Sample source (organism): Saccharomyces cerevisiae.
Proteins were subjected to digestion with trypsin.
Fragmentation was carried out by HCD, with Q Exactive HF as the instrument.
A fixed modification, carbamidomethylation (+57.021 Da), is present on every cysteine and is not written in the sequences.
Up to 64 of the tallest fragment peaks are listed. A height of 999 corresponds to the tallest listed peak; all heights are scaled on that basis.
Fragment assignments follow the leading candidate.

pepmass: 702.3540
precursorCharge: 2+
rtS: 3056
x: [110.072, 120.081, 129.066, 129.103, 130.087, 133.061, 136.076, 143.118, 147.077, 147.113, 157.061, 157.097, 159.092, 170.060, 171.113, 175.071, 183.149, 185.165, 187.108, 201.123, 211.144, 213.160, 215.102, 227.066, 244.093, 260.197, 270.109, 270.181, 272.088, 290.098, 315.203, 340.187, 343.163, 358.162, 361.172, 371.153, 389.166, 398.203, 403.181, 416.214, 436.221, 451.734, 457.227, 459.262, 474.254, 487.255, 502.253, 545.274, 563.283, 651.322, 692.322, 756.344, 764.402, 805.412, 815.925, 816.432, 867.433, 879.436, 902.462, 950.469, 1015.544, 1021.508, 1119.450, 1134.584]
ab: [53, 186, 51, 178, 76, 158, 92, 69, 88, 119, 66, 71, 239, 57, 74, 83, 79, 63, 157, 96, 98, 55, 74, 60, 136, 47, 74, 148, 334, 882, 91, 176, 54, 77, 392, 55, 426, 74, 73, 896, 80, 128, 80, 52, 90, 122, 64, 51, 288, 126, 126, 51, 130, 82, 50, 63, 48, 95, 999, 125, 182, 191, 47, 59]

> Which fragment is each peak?
y1 +K (147.11), y4 +PGD (416.21), y5 +F (563.28), y6 +E (692.32), y7 +L (805.41), y8 +P (902.46), y8++ (451.73), y9 +L (1015.54), b2 +SS (175.07), b3 +D (290.10), b4 +V (389.17), b5 +L (502.25), y1-H2O (129.10), y1-NH3 (130.09), y4-H2O (398.20), y5-H2O (545.27), b2-H2O (157.06), b3-H2O (272.09), b4-H2O (371.15), a2 (147.08), a4 (361.17), a5 (474.25), int LP-CO (183.15), int VL-CO (185.17), int DV-CO (187.11), int LP (211.14), int VL (213.16), int DV (215.10), int PGD (270.11), int PLE (340.19), int PLEF (487.26), Imm-F (120.08)

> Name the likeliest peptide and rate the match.
SSDVLPLEFPGDK
P(correct): 99%
Not ruled out: none